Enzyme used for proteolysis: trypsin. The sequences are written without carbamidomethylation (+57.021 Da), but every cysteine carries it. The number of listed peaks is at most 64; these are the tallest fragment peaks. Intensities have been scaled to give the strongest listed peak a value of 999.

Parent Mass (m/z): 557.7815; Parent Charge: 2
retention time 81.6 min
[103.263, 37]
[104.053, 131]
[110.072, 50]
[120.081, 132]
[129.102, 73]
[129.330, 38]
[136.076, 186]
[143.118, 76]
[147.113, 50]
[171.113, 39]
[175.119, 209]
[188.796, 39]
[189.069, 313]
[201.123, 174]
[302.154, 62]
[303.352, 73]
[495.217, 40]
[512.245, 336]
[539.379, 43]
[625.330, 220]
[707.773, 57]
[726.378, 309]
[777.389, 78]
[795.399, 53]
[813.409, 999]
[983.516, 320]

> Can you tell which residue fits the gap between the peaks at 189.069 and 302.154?
The residue mass of leucine or isoleucine (L/I) is 113.084, which matches the gap of 113.085.

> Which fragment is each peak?
175.119 y1 +R, 512.245 y4 +SSY, 625.330 y5 +I, 726.378 y6 +T, 813.409 y7 +S, 983.516 y9 +GI, 189.069 b2 +MG, 302.154 b3 +I, 495.217 y4-NH3, 795.399 y7-H2O, 143.118 internal-GI-CO, 171.113 internal-GI, 201.123 internal-IS, 104.053 imm M, 136.076 imm Y

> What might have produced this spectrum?
MGISTISSYR - 0.99

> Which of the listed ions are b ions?
b2 and b3.

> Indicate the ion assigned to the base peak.
The peak at m/z 813.409 is the ion y7, which here means the last 7 residues (STISSYR), charge 1+.

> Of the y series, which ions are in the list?
y1, y4, y5, y6, y7 and y9.

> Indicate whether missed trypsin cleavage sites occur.
Missed cleavages: none.